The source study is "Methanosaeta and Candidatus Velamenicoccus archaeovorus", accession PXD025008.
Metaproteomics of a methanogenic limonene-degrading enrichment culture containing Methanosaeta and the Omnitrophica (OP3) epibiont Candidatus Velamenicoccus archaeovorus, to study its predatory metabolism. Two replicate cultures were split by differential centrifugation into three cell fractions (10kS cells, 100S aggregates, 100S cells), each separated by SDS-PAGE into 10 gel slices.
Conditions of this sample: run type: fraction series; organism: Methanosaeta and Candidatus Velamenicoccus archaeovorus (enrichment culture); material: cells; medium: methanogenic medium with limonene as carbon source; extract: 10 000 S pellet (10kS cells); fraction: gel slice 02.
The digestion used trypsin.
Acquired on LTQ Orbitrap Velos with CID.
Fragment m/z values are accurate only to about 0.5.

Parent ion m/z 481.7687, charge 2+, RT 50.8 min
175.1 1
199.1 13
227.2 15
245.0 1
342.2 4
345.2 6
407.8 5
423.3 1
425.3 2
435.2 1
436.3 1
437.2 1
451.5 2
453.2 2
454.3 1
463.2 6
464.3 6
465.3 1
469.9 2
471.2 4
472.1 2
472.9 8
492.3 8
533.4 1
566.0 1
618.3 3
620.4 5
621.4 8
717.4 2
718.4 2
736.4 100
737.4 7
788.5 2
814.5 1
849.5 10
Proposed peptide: LLDEFGLR
Confidence: 98%
PTMs: none
Elemental formula: C44H71N11O13
Calculated monoisotopic mass: 961.5233 Da
Precursor error: -0.5 ppm
Cleavages seen: 5 of 7
Neutral mass: 961.523 Da
Order not fixed by the main ion series: G6-R8
Peak annotations: 345.2: y3, 492.3: y4, 621.4: y5, 736.4: y6, 849.5: y7, 425.3: y7²⁺, 227.2: b2, 342.2: b3, 471.2: b4, 618.3: b5, 199.1: a2, 472.9: p-H2O²⁺, 472.1: b4+i, 737.4: y6+i